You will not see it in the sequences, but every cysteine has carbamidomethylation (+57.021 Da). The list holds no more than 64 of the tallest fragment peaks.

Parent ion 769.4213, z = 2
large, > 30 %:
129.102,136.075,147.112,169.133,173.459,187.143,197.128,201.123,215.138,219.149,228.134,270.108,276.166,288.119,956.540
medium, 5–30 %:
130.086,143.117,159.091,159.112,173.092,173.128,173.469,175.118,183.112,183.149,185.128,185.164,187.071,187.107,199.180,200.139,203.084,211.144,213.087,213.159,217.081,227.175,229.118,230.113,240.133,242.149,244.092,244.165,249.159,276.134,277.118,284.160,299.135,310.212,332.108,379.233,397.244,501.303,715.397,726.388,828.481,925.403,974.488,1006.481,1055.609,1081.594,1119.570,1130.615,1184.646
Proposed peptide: NGATLEILHVVDTR
ID confidence: weak
Neutral mass: 1536.828 Da
Annotated peaks: y(1) = 175.118; y(2) = 276.166; y(6) = 726.388; y(9) = 1081.594; b(11)-NH3 = 1130.615

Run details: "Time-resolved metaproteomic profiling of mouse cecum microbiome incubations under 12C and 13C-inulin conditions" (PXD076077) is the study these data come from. Protease used: trypsin. Note that the data were acquired on Orbitrap Fusion with HCD fragmentation.